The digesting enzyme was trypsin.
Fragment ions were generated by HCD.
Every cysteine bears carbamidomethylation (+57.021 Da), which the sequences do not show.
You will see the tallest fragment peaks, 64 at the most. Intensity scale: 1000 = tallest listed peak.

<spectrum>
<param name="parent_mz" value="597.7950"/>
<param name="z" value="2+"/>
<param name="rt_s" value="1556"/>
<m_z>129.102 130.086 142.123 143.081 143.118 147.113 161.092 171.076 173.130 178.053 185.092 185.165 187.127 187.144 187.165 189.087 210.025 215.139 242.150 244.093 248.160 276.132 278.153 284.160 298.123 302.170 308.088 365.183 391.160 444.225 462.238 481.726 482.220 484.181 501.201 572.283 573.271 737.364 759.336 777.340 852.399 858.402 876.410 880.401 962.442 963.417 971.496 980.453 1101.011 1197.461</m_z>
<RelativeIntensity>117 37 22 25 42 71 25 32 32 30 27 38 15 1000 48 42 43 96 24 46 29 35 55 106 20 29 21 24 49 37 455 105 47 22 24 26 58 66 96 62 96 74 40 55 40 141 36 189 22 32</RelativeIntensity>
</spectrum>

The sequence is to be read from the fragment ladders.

With a charge of 2+, the precursor at m/z 597.7950 amounts to 1193.575 Da as a neutral molecule.

We read the y series from the C-terminus, starting from water plus a proton (19.018):
y1 147.113: +128.095 = K
y2 278.153: +131.040 = M
y3 365.183: +87.030 = S
y4 462.238: +97.055 = P
y6 737.364: +275.126 = perhaps F + Q, or K + M(+15.99) (order unknown)
y7 852.399: +115.035 = D
y8 980.453: +128.054 = Q
Last y ion to MH+: 214.13 = perhaps L/I + T (order unknown)

Putting the steps together: (214.13 Da)QD(275.126 Da)PSMK. This is not a full sequence.

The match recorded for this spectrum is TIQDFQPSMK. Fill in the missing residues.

214.13 Da is TI, whose residues add up to 214.132.
275.126 Da is FQ, whose residues add up to 275.127.
Whole peptide: calculated 1193.575 Da, measured 1193.575.

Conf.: 99%
Fragment annotation: 129.102 is y1-H2O, 130.086 is y1-NH3, 147.113 is y1, 185.092 is int(PS), 187.144 is a2, 215.139 is b2, 242.150 is int(IQ), 244.093 is int(QD), 276.132 is int(FQ), 278.153 is y2, 365.183 is y3, 391.160 is int(QDF), 444.225 is y4-H2O, 462.238 is y4, 481.726 is y8-H2O(2+), 482.220 is y8-NH3(2+), 572.283 is y5-H2O, 573.271 is y5-NH3, 737.364 is y6, 852.399 is y7, 962.442 is y8-H2O, 963.417 is y8-NH3, 980.453 is y8